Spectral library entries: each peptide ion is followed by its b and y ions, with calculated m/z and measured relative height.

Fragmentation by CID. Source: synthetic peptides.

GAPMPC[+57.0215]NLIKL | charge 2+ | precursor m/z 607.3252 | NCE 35
1) Mz 543.296 Int 100 <y9^2+>
2) Mz 541.778 Int 21 <b10^2+>
3) Mz 857.491 Int 16 <y7>
4) Mz 954.454 Int 13 <b9>
5) Mz 578.815 Int 11 <y10^2+>
6) Mz 260.197 Int 9 <y2>
7) Mz 357.159 Int 5 <b4>
8) Mz 373.281 Int 4 <y3>
9) Mz 226.119 Int 2 <b3>
10) Mz 486.365 Int 2 <y4>
11) Mz 429.249 Int 1 <y7^2+>
12) Mz 760.439 Int 1 <y6>
13) Mz 841.370 Int 1 <b8>
14) Mz 1085.585 Int 1 <y9>

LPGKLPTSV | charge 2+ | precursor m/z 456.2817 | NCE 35
1) Mz 399.740 Int 100 <y8^2+>
2) Mz 701.419 Int 15 <y7>
3) Mz 268.166 Int 12 <b3>
4) Mz 397.742 Int 9 <b8^2+>
5) Mz 798.472 Int 7 <y8>
6) Mz 211.144 Int 4 <b2>
7) Mz 403.219 Int 3 <y4>
8) Mz 707.445 Int 3 <b7>
9) Mz 794.477 Int 3 <b8>
10) Mz 205.118 Int 2 <y2>
11) Mz 509.345 Int 2 <b5>
12) Mz 396.261 Int 1 <b4>
13) Mz 516.303 Int 1 <y5>

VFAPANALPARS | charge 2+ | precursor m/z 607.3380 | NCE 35
1) Mz 448.751 Int 100 <y9^2+>
2) Mz 896.495 Int 85 <y9>
3) Mz 484.270 Int 82 <y10^2+>
4) Mz 430.241 Int 61 <y4>
5) Mz 554.817 Int 43 <b11^2+>
6) Mz 784.435 Int 34 <b8>
7) Mz 318.181 Int 25 <b3>
8) Mz 543.325 Int 22 <y5>
9) Mz 967.532 Int 22 <y10>
10) Mz 247.144 Int 20 <b2>
11) Mz 728.405 Int 9 <y7>
12) Mz 614.362 Int 8 <y6>
13) Mz 671.351 Int 8 <b7>
14) Mz 557.804 Int 5 <y11^2+>
15) Mz 486.271 Int 4 <b5>
16) Mz 799.442 Int 4 <y8>
17) Mz 262.151 Int 2 <y2>
18) Mz 415.234 Int 2 <b4>

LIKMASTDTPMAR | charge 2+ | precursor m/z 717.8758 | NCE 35
1) Mz 604.792 Int 100 <y11^2+>
2) Mz 949.441 Int 76 <y9>
3) Mz 1080.481 Int 68 <y10>
4) Mz 878.404 Int 60 <y8>
5) Mz 575.297 Int 49 <y5>
6) Mz 860.455 Int 29 <b8>
7) Mz 486.311 Int 28 <b4>
8) Mz 474.249 Int 21 <y4>
9) Mz 557.348 Int 21 <b5>
10) Mz 690.324 Int 21 <y6>
11) Mz 791.372 Int 21 <y7>
12) Mz 961.502 Int 10 <b9>
13) Mz 661.334 Int 9 <y12^2+>
14) Mz 1208.576 Int 9 <y11>
15) Mz 644.380 Int 8 <b6>
16) Mz 355.270 Int 4 <b3>
17) Mz 475.224 Int 4 <y9^2+>
18) Mz 745.428 Int 4 <b7>
19) Mz 1260.633 Int 3 <b12>
20) Mz 481.255 Int 2 <b9^2+>
21) Mz 540.744 Int 2 <y10^2+>
22) Mz 227.175 Int 1 <b2>
23) Mz 396.189 Int 1 <y7^2+>
24) Mz 1189.596 Int 1 <b11>

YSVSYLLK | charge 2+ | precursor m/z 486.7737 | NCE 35
1) Mz 722.445 Int 100 <y6>
2) Mz 623.376 Int 48 <y5>
3) Mz 251.103 Int 37 <b2>
4) Mz 809.477 Int 29 <y7>
5) Mz 373.281 Int 18 <y3>
6) Mz 536.344 Int 10 <y4>
7) Mz 260.197 Int 5 <y2>
8) Mz 147.113 Int 3 <y1>
9) Mz 361.726 Int 3 <y6^2+>
10) Mz 437.203 Int 3 <b4>
11) Mz 826.435 Int 3 <b7>
12) Mz 350.171 Int 2 <b3>
13) Mz 713.350 Int 2 <b6>

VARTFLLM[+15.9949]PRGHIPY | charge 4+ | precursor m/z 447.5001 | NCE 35
1) Mz 563.308 Int 100 <y14^3+>
2) Mz 698.388 Int 70 <b12^2+>
3) Mz 279.134 Int 42 <y2>
4) Mz 550.289 Int 23 <y9^2+>
5) Mz 606.832 Int 22 <y10^2+>
6) Mz 539.629 Int 20 <y13^3+>
7) Mz 503.622 Int 16 <b13^3+>
8) Mz 465.927 Int 13 <b12^3+>
9) Mz 493.747 Int 6 <y8^2+>
10) Mz 575.330 Int 6 <b5>
11) Mz 280.489 Int 5 <y7^3+>
12) Mz 404.890 Int 5 <y10^3+>
13) Mz 344.711 Int 4 <b6^2+>
14) Mz 288.169 Int 3 <b5^2+>
15) Mz 420.230 Int 3 <y7^2+>
16) Mz 327.214 Int 2 <b3>
17) Mz 367.195 Int 2 <y9^3+>
18) Mz 392.218 Int 2 <y3>
19) Mz 535.973 Int 2 <b14^3+>
20) Mz 754.930 Int 2 <b13^2+>
21) Mz 680.366 Int 1 <y11^2+>
22) Mz 688.414 Int 1 <b6>

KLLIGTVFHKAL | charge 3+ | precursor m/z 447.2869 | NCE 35
1) Mz 357.719 Int 100 <y6^2+>
2) Mz 606.379 Int 59 <y11^2+>
3) Mz 604.879 Int 41 <b11^2+>
4) Mz 615.361 Int 39 <y5>
5) Mz 549.837 Int 34 <y10^2+>
6) Mz 308.184 Int 29 <y5^2+>
7) Mz 468.354 Int 22 <b4>
8) Mz 493.295 Int 16 <y9^2+>
9) Mz 626.424 Int 14 <b6>
10) Mz 725.492 Int 13 <b7>
11) Mz 436.784 Int 12 <b8^2+>
12) Mz 331.234 Int 11 <y3>
13) Mz 569.361 Int 11 <b10^2+>
14) Mz 408.242 Int 6 <y7^2+>
15) Mz 872.499 Int 5 <y8>
16) Mz 132.102 Int 4 <y1>
17) Mz 234.681 Int 4 <b4^2+>
18) Mz 355.270 Int 4 <b3>
19) Mz 505.313 Int 4 <b9^2+>
20) Mz 714.430 Int 4 <y6>
21) Mz 203.139 Int 3 <y2>
22) Mz 242.186 Int 3 <b2>
23) Mz 263.192 Int 3 <b5^2+>
24) Mz 525.376 Int 3 <b5>
25) Mz 313.715 Int 2 <b6^2+>
26) Mz 985.583 Int 2 <y9>

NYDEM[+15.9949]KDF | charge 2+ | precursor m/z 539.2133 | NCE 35
1) Mz 800.313 Int 100 <y6>
2) Mz 522.183 Int 42 <b4>
3) Mz 912.340 Int 37 <b7>
4) Mz 456.674 Int 35 <b7^2+>
5) Mz 278.114 Int 33 <b2>
6) Mz 482.192 Int 17 <y7^2+>
7) Mz 685.286 Int 14 <y5>
8) Mz 166.086 Int 11 <y1>
9) Mz 556.244 Int 8 <y4>
10) Mz 281.113 Int 7 <y2>
11) Mz 393.140 Int 7 <b3>
12) Mz 409.208 Int 7 <y3>
13) Mz 797.313 Int 7 <b6>
14) Mz 278.625 Int 6 <y4^2+>
15) Mz 669.218 Int 4 <b5>
16) Mz 963.376 Int 2 <y7>
17) Mz 399.160 Int 1 <b6^2+>

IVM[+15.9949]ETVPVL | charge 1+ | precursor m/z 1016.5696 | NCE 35
1) Mz 689.354 Int 100 <b6>
2) Mz 885.475 Int 15 <b8>
3) Mz 590.285 Int 8 <b5>
4) Mz 360.195 Int 5 <b3>
5) Mz 489.238 Int 4 <b4>
6) Mz 786.407 Int 1 <b7>